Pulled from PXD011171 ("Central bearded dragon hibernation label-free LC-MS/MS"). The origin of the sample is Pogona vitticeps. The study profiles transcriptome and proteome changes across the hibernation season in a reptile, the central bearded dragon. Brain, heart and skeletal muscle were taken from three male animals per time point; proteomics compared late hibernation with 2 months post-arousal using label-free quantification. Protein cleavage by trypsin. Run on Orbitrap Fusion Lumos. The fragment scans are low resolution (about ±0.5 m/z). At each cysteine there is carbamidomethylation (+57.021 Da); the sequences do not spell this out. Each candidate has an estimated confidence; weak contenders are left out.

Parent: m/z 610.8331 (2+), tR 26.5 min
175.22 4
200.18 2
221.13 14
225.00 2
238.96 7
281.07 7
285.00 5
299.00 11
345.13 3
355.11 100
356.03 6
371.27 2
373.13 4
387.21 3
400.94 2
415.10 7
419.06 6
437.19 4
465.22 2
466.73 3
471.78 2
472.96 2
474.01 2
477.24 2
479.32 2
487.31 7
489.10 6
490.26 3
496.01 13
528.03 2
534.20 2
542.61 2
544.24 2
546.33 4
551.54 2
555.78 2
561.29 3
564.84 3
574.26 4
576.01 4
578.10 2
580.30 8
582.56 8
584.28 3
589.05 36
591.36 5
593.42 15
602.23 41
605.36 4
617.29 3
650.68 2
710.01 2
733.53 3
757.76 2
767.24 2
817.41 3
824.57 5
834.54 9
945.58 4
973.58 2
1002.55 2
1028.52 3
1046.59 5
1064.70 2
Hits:
#1 TERTEISKTR (99%)
Modified residues: none | Monoisotopic mass: 1219.6521 Da | Precursor mass error: -0.3 ppm | Intensity explained: 20% | Bonds covered: 6 of 9 | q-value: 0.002 | From protein: Filamin-C isoform X1 (FLNC, A0ABM5GLI9) | Position in protein: 2192-2201 | Protein's organism: Pogona vitticeps | Neutral mass: 1219.652 Da
Peaks accounted for: 175.22 (y1); 733.53 (y6); 834.54 (y7); 496.01 (y8²⁺); 617.29 (b5); 945.58 (b8); 1046.59 (b9); 973.58 (y8-NH3); 1028.52 (b9-H2O); 602.23 (prec-H2O²⁺)